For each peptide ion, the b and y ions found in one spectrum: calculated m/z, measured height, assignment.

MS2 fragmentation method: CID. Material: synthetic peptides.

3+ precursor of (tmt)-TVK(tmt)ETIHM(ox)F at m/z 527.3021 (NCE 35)
(166.086, 5) y1|(313.122, 31) y2|(331.218, 2) b1|(394.276, 9) b3++|
(430.286, 15) b2|(450.181, 35) y3|(458.797, 20) b4++|(509.321, 64) b5++|
(563.265, 2) y4|(565.863, 84) b6++|(575.810, 4) y7++|(625.344, 4) y8++|
(634.392, 100) b7++|(664.312, 4) y5|(707.910, 5) b8++|(916.587, 4) b4|
(1130.719, 2) b6

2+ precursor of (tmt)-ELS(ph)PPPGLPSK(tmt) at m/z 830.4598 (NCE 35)
(359.213, 5) b1|(376.276, 13) y1|(463.308, 1) y2|(472.297, 3) b2|
(560.361, 18) y3|(639.295, 2) b3|(673.445, 4) y4|(730.466, 2) y5|
(736.348, 21) b4|(924.572, 6) y7|(1021.624, 100) y8|(1100.559, 6) b8|
(1188.623, 1) y9|(1284.644, 1) b10|(1301.707, 1) y10

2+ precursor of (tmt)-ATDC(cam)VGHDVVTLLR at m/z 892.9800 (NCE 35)
(288.203, 1) y2|(301.207, 14) b1|(401.287, 4) y3|(402.255, 11) b2|
(485.734, 14) b7++|(502.335, 13) y4|(505.293, 2) y9++|(517.282, 100) b3|
(543.248, 22) b8++|(592.782, 27) b9++|(601.403, 8) y5|(634.843, 3) y11++|
(642.316, 18) b10++|(677.313, 16) b4|(692.840, 3) b11++|(700.472, 89) y6|
(742.880, 12) y13++|(749.382, 14) b12++|(776.381, 20) b5|(805.924, 10) b13++|
(815.499, 37) y7|(833.402, 14) b6|(952.557, 13) y8|(970.461, 10) b7|
(1009.579, 32) y9|(1085.488, 64) b8|(1108.647, 13) y10|(1184.557, 9) b9|
(1268.678, 79) y11|(1283.625, 10) b10|(1383.705, 10) y12|(1384.673, 7) b11|
(1484.753, 20) y13|(1497.757, 3) b12|(1610.841, 21) b13